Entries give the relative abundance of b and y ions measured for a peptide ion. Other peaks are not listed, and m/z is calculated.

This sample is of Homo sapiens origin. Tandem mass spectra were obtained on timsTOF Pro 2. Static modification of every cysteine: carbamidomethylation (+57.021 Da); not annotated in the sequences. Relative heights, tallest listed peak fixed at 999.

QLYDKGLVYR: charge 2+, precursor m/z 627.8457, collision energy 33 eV
405.213 349 b3
437.251 132 y3
520.240 614 b4
550.335 541 y4
607.356 999 y5
735.451 831 y6
850.478 132 y7
1013.541 770 y8

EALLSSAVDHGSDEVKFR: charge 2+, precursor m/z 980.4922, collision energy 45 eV
314.171 999 b3
427.255 360 b4
450.282 133 y3
514.287 280 b5
549.351 666 y4
601.319 293 b6
678.393 320 y5
880.452 413 y7
937.474 813 y8
1023.511 506 b10
1074.533 519 y9
1189.560 333 y10
1288.628 653 y11
1359.665 546 y12
1446.697 306 y13
1510.702 440 b15
1533.729 746 y14

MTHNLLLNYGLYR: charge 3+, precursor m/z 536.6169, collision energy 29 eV
338.182 596 y2
451.266 93 y3
484.197 68 b4
508.288 341 y4
550.781 136 b9^2
597.281 509 b5
671.351 999 y5
710.365 186 b6
785.394 236 y6
823.449 223 b7
898.478 68 y7
937.492 68 b8
1100.556 180 b9